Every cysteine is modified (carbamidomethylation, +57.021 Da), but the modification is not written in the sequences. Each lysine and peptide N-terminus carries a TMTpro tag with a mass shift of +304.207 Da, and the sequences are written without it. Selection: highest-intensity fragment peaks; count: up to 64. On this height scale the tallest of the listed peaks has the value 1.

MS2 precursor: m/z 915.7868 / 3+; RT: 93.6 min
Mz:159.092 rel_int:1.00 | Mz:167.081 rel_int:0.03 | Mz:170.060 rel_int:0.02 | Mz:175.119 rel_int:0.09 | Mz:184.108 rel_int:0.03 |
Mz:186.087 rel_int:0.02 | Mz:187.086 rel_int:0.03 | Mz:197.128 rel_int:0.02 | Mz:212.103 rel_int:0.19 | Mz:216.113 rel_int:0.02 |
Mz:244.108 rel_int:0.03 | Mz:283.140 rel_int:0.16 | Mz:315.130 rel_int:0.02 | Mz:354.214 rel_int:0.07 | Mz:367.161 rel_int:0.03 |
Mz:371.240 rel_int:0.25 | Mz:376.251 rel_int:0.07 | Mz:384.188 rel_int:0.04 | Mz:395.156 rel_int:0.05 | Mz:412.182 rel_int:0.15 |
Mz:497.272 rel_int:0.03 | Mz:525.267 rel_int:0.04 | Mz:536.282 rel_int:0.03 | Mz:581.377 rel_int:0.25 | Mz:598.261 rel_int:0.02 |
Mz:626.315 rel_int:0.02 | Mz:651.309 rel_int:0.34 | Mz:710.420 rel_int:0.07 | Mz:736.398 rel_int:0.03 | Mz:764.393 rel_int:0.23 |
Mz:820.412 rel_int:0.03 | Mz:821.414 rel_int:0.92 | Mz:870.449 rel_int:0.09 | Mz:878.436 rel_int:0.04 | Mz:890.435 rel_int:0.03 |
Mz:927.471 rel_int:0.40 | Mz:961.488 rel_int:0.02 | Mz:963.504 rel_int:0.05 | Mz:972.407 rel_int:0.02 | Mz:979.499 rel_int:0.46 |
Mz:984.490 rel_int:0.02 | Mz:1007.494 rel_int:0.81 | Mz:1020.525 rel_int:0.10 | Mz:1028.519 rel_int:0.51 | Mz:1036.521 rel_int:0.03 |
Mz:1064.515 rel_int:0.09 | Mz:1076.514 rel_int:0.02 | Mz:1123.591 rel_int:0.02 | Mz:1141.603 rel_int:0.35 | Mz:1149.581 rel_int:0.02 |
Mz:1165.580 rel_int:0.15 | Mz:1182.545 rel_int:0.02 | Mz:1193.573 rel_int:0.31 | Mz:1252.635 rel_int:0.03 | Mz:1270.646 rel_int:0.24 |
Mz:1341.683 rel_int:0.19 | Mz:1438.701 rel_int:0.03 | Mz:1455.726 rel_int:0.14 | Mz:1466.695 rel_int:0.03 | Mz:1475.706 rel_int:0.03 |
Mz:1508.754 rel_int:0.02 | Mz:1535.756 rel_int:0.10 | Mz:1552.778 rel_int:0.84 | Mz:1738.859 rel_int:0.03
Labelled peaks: y1 +R = 175.119, y3 +PV = 371.240, y5 +PI = 581.377, y6 +E = 710.420, y7 +C = 870.449, y8 +G = 927.471, y9 +T = 1028.519, y10 +L = 1141.603, y11 +E = 1270.646, y12 +A = 1341.683, y13 +N = 1455.726, y14 +P = 1552.778, y15 +W = 1738.859, b1 +A = 376.251, b2 +C = 536.282, b3 +D = 651.309, b4 +L = 764.393, b5 +G = 821.414, b6 +W = 1007.494, b7 +W = 1193.573, b10 +PNA = 1475.706, y3-NH3 = 354.214, y10-H2O = 1123.591, y11-H2O = 1252.635, y13-NH3 = 1438.701, y14-NH3 = 1535.756, a4 = 736.398, a6 = 979.499, a7 = 1165.580, internal-PN-CO = 184.108, internal-NA = 186.087, internal-PV = 197.128, internal-PN = 212.103, internal-GW-CO = 216.113, internal-GW = 244.108, internal-PNA = 283.140, internal-NAE = 315.130, internal-PNAE = 412.182, internal-PNAEL = 525.267, internal-PNAELT = 626.315, W immonium = 159.092
Rank 1: ACDLGWWPNAELTGCEPIPVR
How sure: 99%
Chemical formula: C116[13C]7H186N30[15N]2O35S2
Mass error: +0.4 ppm
Bonds covered: 18 of 20
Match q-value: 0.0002
Protein: Metabotropic glutamate receptor 1 (Grm1, P23385)
Protein positions: 564-584
Species: Rattus norvegicus
Precursor neutral mass: 2744.339 Da

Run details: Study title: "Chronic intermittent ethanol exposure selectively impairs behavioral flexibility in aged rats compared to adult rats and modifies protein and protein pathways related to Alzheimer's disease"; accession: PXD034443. Sample: Rattus norvegicus. Protease used: trypsin. Run on Q Exactive HF.